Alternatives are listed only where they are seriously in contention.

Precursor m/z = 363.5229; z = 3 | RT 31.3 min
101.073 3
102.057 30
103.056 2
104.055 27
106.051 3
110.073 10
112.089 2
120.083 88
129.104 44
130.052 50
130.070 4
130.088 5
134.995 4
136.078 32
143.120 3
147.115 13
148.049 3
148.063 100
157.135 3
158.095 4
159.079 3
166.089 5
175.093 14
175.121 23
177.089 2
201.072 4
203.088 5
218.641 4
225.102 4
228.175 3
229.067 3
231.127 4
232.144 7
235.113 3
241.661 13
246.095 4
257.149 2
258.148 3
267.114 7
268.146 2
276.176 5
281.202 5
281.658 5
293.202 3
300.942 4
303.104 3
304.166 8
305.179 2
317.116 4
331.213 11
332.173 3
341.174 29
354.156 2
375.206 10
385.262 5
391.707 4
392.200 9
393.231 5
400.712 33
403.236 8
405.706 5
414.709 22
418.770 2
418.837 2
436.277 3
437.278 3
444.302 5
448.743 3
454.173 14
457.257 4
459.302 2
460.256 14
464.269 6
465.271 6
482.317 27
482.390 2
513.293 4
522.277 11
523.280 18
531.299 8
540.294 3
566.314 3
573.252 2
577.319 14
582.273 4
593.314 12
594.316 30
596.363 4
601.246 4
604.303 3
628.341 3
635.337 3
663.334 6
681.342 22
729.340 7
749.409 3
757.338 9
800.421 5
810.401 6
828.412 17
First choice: VKHSGGDFIE
Conf.: very likely, 95%
Runners-up: none
Molecular formula: C48H73N13O16; Precursor error: +15.6 ppm; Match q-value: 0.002; From protein: Anaerobic ribonucleoside-triphosphate reductase (nrdD, A0A291BWD3); Species: Brochothrix thermosphacta; Observed mass: 1087.547 Da; Stretches of unproven order: V1-K2, H3-G6
Assignments:
148.06: y1
228.18: b2
566.31: b6
681.34: b7
341.17: b7^2
828.41: b8
414.71: b8^2
130.05: y1-H2O
663.33: b7-H2O
332.17: b7-H2O^2
810.40: b8-H2O
405.71: b8-H2O^2
800.42: a8
317.12: int. SGGD
102.06: immonium E
110.07: immonium H
120.08: immonium F

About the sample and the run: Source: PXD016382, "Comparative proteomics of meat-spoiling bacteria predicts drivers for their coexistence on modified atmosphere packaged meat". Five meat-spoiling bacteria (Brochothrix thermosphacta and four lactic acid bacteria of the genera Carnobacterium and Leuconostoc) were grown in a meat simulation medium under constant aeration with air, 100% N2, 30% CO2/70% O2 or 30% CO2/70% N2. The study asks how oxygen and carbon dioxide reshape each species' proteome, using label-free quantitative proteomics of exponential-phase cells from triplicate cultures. The sample: material: bacterial cells; medium: meat simulation medium; time: exponential growth phase. The proteins were cleaved with trypsin. Fragmentation by HCD; spectra measured on Q Exactive HF-X.